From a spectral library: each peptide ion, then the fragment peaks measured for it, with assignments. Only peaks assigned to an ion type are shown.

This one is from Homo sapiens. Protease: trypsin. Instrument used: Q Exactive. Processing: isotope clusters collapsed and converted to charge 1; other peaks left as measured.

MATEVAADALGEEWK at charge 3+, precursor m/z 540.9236
> 147.112 7 <y1>
> 159.076 4 <int(AD-28)>
> 159.091 15 <imm. W>
> 175.089 5 <a2>
> 187.071 13 <int(AD)>
> 203.084 5 <b2>
> 223.107 5 <y3-17^2+>
> 231.096 6 <int(TE)>
> 258.107 8 <int(AAD)>
> 286.122 4 <b3-18>
> 316.112 10 <int(GEE)>
> 330.165 6 <int(TEV)>
> 333.191 26 <y2>
> 401.203 5 <int(ATEV)>
> 415.163 5 <b4-18>
> 433.173 8 <b4>
> 444.223 11 <y3-18>
> 462.234 5 <y3>
> 504.249 5 <a5>
> 514.229 5 <b5-18>
> 532.242 12 <b5>
> 585.270 7 <b6-18>
> 603.282 10 <b6>
> 630.290 4 <y5-18>
> 648.297 100 <y5>
> 761.381 33 <y6>
> 789.344 17 <b8>
> 832.418 14 <y7>
> 947.446 13 <y8>
> 1018.480 5 <y9>
Confidence: 99%

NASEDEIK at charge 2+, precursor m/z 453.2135
> 147.112 23 <y1>
> 158.092 54 <a2>
> 186.086 18 <b2>
> 189.086 18 <int(SE-28)>
> 217.081 8 <int(SE)>
> 245.076 6 <int(ED)>
> 260.196 39 <y2>
> 371.230 8 <y3-18>
> 389.240 5 <y3>
> 461.152 16 <int(SEDE)>
> 504.268 17 <y4>
> 633.310 19 <y5>
> 720.337 100 <y6>
> 791.371 10 <y7>
Confidence: 99%